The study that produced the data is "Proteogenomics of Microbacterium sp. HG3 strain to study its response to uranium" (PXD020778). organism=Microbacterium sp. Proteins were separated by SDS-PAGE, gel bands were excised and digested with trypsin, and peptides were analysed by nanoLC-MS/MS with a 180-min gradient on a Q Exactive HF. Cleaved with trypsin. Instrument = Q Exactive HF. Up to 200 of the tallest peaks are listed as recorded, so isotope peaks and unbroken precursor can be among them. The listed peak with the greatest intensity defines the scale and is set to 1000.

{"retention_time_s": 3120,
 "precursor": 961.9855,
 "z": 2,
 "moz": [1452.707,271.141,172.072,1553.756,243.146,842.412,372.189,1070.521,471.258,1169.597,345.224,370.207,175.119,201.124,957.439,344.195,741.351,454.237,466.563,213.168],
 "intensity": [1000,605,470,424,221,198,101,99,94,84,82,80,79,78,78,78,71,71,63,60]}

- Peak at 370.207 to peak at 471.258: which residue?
  The peaks are 101.051 apart, matching threonine (T) with residue mass 101.048.

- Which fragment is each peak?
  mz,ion
172.07,b2
175.12,y1
201.12,VT internal
243.15,a3
271.14,b3
345.22,y3
370.21,b4
471.26,b5
842.41,y8
957.44,y9
1070.52,y10
1169.60,y11
1452.71,y14
1553.76,y15

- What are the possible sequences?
  GNVVTPADVLDTHGSDAVR
Probability correct: 99%

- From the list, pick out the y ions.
  y1, y3, y8, y9, y10, y11, y14 and y15.

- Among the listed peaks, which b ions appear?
  b2, b3, b4 and b5.

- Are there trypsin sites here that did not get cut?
  None present.

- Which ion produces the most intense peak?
  m/z 1452.707 is assigned as y14, that is, the last 14 residues (PADVLDTHGSDAVR), charge 1+.